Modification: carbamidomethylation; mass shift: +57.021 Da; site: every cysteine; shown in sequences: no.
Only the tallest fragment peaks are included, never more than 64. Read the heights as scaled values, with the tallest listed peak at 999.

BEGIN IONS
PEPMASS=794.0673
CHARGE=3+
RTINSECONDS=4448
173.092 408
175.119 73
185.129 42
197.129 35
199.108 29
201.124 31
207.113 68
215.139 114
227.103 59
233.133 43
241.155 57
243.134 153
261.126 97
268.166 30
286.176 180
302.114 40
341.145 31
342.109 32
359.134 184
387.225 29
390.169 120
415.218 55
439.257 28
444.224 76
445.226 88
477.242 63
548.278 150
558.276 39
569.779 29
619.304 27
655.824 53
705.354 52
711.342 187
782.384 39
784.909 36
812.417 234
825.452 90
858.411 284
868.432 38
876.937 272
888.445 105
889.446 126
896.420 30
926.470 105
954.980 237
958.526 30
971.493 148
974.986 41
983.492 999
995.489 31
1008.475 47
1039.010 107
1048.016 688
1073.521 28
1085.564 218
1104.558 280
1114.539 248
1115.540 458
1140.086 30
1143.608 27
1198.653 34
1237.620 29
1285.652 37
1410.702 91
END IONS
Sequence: not identified
Measured neutral mass: 2379.180 Da

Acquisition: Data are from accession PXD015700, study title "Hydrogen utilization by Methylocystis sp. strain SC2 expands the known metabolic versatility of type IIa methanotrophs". The analysed material came from Methylocystis hydrogenophila. Recorded for this sample: strain: SC2; material: cells. Enzyme used for proteolysis: trypsin. MS instrument: Q Exactive.